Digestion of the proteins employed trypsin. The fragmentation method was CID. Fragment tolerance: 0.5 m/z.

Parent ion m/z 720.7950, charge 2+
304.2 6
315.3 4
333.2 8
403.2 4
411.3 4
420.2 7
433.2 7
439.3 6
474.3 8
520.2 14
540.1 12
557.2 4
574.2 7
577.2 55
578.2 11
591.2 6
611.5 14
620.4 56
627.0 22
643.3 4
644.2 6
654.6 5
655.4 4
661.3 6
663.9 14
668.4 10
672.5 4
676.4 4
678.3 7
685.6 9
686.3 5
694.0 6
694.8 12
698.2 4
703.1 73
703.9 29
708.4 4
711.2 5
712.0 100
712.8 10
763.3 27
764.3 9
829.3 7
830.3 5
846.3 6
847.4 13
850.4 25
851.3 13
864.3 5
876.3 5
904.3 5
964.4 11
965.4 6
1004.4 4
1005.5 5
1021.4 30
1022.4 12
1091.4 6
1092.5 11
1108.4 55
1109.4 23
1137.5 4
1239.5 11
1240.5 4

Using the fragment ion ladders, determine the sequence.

The precursor at m/z 720.7950 with charge 2+ has a neutral mass of 1439.575 Da.

y series read C-terminus first; origin at water plus a proton (19.018):
y2 304.2: +285.2 = a gap that may be E + R, or V + W (this step gives no order)
y3 433.2: +129.0 = E
y4 520.2: +87.0 = S
y5 577.2: +57.0 = G
y6 763.3: +186.1 = W
y7 850.4: +87.1 = S
y8 964.4: +114.0 = N
y9 1021.4: +57.0 = G
y10 1108.4: +87.0 = S
y11 1239.5: +131.1 = M
Beyond the last y ion, up to the whole peptide (MH+): 201.1 = a gap that may be N + S (this step gives no order)

b fragments, read from the N-terminus, starting with one proton (1.007):
b? 333.2: +332.2 = a stretch of undetermined residues
b? 420.2: +87.0 = S
b? 591.2: +171.0 = a gap that may be G + N (this step gives no order)
b? 678.3: +87.1 = S
b? 864.3: +186.0 = W
b? 1137.5: +273.2 = a gap that may be C(+57.02) + L/I, or S + W (this step gives no order)
Between the last b ion and the whole peptide (MH+ - H2O): 285.1 = a gap that may be E + R, or V + W (this step gives no order)

The steps fix <201.1>MSGNSWGSE<285.2>, where a mass stands for residues that they leave open.

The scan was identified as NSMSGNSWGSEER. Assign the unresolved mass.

The gap of 201.1 is NS, calculated 201.075.
The gap of 285.2 is ER, calculated 285.144.
Whole peptide: calculated 1439.574 Da, measured 1439.575.

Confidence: 0.99
Ions assigned: y2 at 304.2 | b3 at 333.2 | b4-NH3 at 403.2 | b4 at 420.2 | y3 at 433.2 | y4 at 520.2 | b6-NH3 at 574.2 | y5 at 577.2 | y5 13C at 578.2 | b6 at 591.2 | y11(2+) at 620.4 | b7-NH3 at 661.3 | y12(2+) at 663.9 | b7 at 678.3 | precursor-H2O(2+) at 712.0 | precursor-NH3(2+) at 712.8 | y6 at 763.3 | y6 13C at 764.3 | b8-H2O at 846.3 | y7 at 850.4 | y7 13C at 851.3 | b8 at 864.3 | b9-NH3 at 904.3 | y8 at 964.4 | y8 13C at 965.4 | y9-NH3 at 1004.4 | y9 at 1021.4 | y9 13C at 1022.4 | y10-NH3 at 1091.4 | y10 at 1108.4 | y10 13C at 1109.4 | b11 at 1137.5 | y11 at 1239.5 | y11 13C at 1240.5